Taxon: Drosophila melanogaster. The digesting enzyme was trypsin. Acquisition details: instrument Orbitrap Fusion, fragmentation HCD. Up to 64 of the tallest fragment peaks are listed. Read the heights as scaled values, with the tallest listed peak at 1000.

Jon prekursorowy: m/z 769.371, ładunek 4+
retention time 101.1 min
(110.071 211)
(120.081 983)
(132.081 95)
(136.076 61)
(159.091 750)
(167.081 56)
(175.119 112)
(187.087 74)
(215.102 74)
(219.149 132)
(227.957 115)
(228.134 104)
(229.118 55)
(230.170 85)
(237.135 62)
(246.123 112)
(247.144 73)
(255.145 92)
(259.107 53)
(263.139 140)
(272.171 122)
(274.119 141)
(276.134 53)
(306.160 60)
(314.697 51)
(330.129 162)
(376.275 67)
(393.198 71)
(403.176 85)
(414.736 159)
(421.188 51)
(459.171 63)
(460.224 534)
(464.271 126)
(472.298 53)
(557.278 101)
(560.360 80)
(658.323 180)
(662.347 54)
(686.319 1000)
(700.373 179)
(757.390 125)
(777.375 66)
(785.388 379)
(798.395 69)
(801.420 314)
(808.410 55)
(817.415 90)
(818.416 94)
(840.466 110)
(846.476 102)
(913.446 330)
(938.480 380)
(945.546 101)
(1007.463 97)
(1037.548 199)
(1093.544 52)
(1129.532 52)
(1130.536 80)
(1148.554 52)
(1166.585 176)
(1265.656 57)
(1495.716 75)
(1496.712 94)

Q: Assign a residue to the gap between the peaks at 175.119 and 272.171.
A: Here the gap is 97.052, a match for proline (P) with its residue mass of 97.053.

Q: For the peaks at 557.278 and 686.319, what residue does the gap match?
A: The peaks are 129.041 apart, matching glutamate (E) with residue mass 129.043.

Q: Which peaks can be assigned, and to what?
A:
mz,ion
175.12,y1+
272.17,y2+
700.37,y6+
801.42,y7+
938.48,y8+
1037.55,y9+
1166.59,y10+
1265.66,y11+
1495.72,y13+
460.22,b2+
557.28,b3+
686.32,b4+
785.39,b5+
913.45,b6+
255.15,y2-NH3+
1129.53,b8-H2O+
658.32,a4+
757.39,a5+
215.10,internal VD
219.15,internal FV-CO
228.13,internal VQ
229.12,internal EV
237.14,internal VH
246.12,internal SW-CO
247.14,internal FV
274.12,internal SW
276.13,internal QF
330.13,internal VDD
403.18,internal FSW-H2O
421.19,internal FSW
459.17,internal DDVE
110.07,immonium H
120.08,immonium F
159.09,immonium W
230.17,whole tag
1496.71,y13+ isotope

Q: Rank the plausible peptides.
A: (tmt)-DDPEVQFSWFVDDVEVHTAQTQPR
Conf.: secure
Also possible: none close

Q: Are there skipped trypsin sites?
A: None.

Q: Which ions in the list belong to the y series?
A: y1, y2, y6, y7, y8, y9, y10, y11 and y13.

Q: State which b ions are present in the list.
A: b2, b3, b4, b5 and b6.

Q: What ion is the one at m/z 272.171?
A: Identity of m/z 272.171: y2+ - the last 2 residues (PR), charge 1+.